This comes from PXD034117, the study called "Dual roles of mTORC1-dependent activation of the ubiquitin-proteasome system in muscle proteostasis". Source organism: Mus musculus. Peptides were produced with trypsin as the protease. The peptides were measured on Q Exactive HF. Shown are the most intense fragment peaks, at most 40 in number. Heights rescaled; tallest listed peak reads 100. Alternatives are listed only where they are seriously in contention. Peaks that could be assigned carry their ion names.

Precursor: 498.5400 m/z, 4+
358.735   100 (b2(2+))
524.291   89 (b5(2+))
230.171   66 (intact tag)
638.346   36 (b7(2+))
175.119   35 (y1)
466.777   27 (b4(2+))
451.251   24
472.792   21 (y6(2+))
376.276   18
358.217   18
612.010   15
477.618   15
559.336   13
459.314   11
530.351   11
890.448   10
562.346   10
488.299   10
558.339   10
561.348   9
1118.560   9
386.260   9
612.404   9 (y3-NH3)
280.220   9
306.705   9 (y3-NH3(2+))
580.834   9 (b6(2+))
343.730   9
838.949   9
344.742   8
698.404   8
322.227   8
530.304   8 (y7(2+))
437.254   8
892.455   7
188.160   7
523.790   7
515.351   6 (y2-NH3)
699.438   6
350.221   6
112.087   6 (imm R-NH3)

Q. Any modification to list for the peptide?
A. Yes, as follows: a TMT 6/10/11-plex tag on the N-terminus, a TMT 6/10/11-plex tag on K1 and a TMT 6/10/11-plex tag on K10.

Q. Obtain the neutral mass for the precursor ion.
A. A neutral mass of 1990.131 Da follows from (m/z − 1.00728) × 4.

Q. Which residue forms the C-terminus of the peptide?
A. That is arginine (R).

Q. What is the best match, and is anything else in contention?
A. [TMT6plex]-K[TMT6plex]ETDDIDSPK[TMT6plex]R
Certainty: 0.99

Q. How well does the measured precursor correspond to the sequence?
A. Theoretical m/z = 498.5399, thus error = +0.3 ppm.